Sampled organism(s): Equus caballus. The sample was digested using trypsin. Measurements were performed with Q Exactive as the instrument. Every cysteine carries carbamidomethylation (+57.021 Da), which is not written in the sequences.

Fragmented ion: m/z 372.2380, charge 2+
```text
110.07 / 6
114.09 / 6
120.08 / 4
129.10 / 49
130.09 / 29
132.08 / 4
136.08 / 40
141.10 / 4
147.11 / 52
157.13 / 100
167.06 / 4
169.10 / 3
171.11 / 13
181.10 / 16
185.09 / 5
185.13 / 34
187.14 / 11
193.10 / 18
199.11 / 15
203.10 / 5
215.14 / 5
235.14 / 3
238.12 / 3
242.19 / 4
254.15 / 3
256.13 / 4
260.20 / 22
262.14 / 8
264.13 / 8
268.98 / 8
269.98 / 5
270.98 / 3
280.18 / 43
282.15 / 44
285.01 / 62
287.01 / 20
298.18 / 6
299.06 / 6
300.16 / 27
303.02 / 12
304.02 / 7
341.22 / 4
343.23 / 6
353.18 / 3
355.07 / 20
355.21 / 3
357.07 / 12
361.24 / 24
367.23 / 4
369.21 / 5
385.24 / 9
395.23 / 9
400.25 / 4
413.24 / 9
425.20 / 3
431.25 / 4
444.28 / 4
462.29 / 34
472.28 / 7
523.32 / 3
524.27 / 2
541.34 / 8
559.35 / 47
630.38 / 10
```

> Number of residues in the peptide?
It contains 7 residues.

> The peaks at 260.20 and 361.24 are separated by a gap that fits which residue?
For a gap of 101.04, the match is threonine (T), with residue mass 101.05.

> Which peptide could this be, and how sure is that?
LAPTTLK
Match confidence: confident, 99%

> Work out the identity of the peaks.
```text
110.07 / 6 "?"
114.09 / 6 "?"
120.08 / 4 "?"
129.10 / 49 "y1-H2O"
130.09 / 29 "y1-NH3"
132.08 / 4 "?"
136.08 / 40 "?"
141.10 / 4 "int. AP-CO"
147.11 / 52 "y1"
157.13 / 100 "a2"
167.06 / 4 "?"
169.10 / 3 "int. AP"
171.11 / 13 "int. PT-CO"
181.10 / 16 "int. PT-H2O"
185.09 / 5 "int. TT-H2O"
185.13 / 34 "b2"
187.14 / 11 "int. TL-CO"
193.10 / 18 "?"
199.11 / 15 "int. PT"
203.10 / 5 "int. TT"
215.14 / 5 "int. TL"
235.14 / 3 "?"
238.12 / 3 "?"
242.19 / 4 "y2-H2O"
254.15 / 3 "?"
256.13 / 4 "?"
260.20 / 22 "y2"
262.14 / 8 "?"
264.13 / 8 "?"
268.98 / 8 "?"
269.98 / 5 "?"
270.98 / 3 "?"
280.18 / 43 "y5²⁺"
282.15 / 44 "int. PTT-H2O"
285.01 / 62 "?"
287.01 / 20 "?"
298.18 / 6 "?"
299.06 / 6 "?"
300.16 / 27 "int. PTT"
303.02 / 12 "?"
304.02 / 7 "?"
341.22 / 4 "?"
343.23 / 6 "y3-H2O"
353.18 / 3 "?"
355.07 / 20 "?"
355.21 / 3 "?"
357.07 / 12 "?"
361.24 / 24 "y3"
367.23 / 4 "?"
369.21 / 5 "?"
385.24 / 9 "?"
395.23 / 9 "?"
400.25 / 4 "?"
413.24 / 9 "int. PTTL"
425.20 / 3 "?"
431.25 / 4 "?"
444.28 / 4 "y4-H2O"
462.29 / 34 "y4"
472.28 / 7 "?"
523.32 / 3 "?"
524.27 / 2 "?"
541.34 / 8 "y5-H2O"
559.35 / 47 "y5"
630.38 / 10 "y6"
```

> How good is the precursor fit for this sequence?
The calculated m/z equals 372.2367; accordingly, the error equals +3.4 ppm.

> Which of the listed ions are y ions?
y1, y2, y3, y4, y5 and y6.

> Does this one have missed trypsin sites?
No.